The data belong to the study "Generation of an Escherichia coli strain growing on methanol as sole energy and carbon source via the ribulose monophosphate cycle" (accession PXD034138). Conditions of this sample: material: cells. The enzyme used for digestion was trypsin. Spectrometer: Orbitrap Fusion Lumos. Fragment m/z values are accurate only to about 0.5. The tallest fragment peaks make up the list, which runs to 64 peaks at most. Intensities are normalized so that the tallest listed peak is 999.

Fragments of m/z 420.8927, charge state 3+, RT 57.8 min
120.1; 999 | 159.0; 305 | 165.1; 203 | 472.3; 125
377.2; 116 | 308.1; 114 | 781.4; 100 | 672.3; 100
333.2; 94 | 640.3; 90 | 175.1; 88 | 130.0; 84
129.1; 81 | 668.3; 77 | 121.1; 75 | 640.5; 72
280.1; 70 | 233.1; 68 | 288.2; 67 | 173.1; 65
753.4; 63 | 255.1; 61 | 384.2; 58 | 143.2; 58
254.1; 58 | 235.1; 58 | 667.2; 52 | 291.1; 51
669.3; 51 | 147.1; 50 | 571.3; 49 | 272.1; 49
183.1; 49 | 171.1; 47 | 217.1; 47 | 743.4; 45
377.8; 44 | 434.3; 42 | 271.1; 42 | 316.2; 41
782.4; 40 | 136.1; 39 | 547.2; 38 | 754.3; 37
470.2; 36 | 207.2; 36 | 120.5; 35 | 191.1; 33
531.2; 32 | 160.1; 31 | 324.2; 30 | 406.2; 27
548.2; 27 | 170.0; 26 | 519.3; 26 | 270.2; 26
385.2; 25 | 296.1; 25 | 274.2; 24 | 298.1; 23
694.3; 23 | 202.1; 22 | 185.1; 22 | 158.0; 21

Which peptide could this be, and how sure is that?
* FLNRYPHWK	95%

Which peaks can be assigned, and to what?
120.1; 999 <imm(F)> | 159.0; 305 <imm(W)> | 165.1; 203 <?> | 472.3; 125 <?>
377.2; 116 <?> | 308.1; 114 <?> | 781.4; 100 <?> | 672.3; 100 <?>
333.2; 94 <y2> | 640.3; 90 <?> | 175.1; 88 <?> | 130.0; 84 <y1-NH3>
129.1; 81 <y1-H2O> | 668.3; 77 <?> | 121.1; 75 <?> | 640.5; 72 <?>
280.1; 70 <?> | 233.1; 68 <a2> | 288.2; 67 <?> | 173.1; 65 <?>
753.4; 63 <?> | 255.1; 61 <?> | 384.2; 58 <?> | 143.2; 58 <?>
254.1; 58 <?> | 235.1; 58 <?> | 667.2; 52 <?> | 291.1; 51 <?>
669.3; 51 <?> | 147.1; 50 <y1> | 571.3; 49 <?> | 272.1; 49 <?>
183.1; 49 <?> | 171.1; 47 <?> | 217.1; 47 <?> | 743.4; 45 <?>
377.8; 44 <?> | 434.3; 42 <?> | 271.1; 42 <?> | 316.2; 41 <?>
782.4; 40 <?> | 136.1; 39 <imm(Y)> | 547.2; 38 <?> | 754.3; 37 <?>
470.2; 36 <y3> | 207.2; 36 <?> | 120.5; 35 <?> | 191.1; 33 <?>
531.2; 32 <b4> | 160.1; 31 <?> | 324.2; 30 <?> | 406.2; 27 <?>
548.2; 27 <?> | 170.0; 26 <?> | 519.3; 26 <?> | 270.2; 26 <?>
385.2; 25 <?> | 296.1; 25 <?> | 274.2; 24 <?> | 298.1; 23 <?>
694.3; 23 <b5> | 202.1; 22 <?> | 185.1; 22 <?> | 158.0; 21 <?>

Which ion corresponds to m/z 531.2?
The ion b4 gives the peak at m/z 531.2; it corresponds to the first 4 residues (FLNR), charge 1+.